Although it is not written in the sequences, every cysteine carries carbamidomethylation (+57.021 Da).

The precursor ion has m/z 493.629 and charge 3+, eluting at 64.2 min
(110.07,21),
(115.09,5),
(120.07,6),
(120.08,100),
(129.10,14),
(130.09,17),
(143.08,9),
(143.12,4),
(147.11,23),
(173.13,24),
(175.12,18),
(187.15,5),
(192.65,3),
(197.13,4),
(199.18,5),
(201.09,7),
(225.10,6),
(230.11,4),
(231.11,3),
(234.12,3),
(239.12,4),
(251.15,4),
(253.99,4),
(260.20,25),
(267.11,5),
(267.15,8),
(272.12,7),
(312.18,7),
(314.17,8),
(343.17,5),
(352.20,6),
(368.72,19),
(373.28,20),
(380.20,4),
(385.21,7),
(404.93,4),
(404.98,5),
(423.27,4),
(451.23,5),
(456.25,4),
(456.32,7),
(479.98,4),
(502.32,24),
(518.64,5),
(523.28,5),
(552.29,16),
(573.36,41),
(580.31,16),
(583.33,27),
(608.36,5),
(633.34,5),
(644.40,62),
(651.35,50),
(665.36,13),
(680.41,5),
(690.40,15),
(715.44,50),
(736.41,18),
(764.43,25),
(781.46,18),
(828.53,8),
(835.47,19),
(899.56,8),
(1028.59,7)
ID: VTLHEALAAAELLK [almost certain]
Modifications: none; Formula: C67H115N17O20; Theoretical neutral mass: 1477.8504 Da; Bond coverage: 12 of 13; Protein: Transketolase (TKT, P29401); Observed mass: 1477.865 Da
Peak labels: [(644.40, "y6"), (715.44, "y7"), (651.35, "b6"), (573.36, "y5"), (583.33, "y11²⁺"), (764.43, "b7"), (260.20, "y2"), (173.13, "a2"), (502.32, "y4"), (147.11, "y1"), (110.07, "H immonium"), (373.28, "y3"), (835.47, "b8"), (130.09, "y1-NH3"), (580.31, "b5"), (690.40, "y13²⁺"), (129.10, "y1-H2O"), (143.08, "internal-AA"), (899.56, "y9"), (314.17, "internal-EAL"), (828.53, "y8"), (385.21, "internal-EALA"), (272.12, "internal-AAE"), (201.09, "internal-EA"), (1028.59, "y10"), (352.20, "internal-TLH"), (187.15, "y3²⁺"), (343.17, "internal-AAAE"), (633.34, "b6-H2O"), (267.11, "internal-HE"), (115.09, "internal-AA-CO"), (251.15, "internal-LH"), (239.12, "internal-HE-CO")]

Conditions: The sample was obtained from Homo sapiens. Fragmentation = HCD.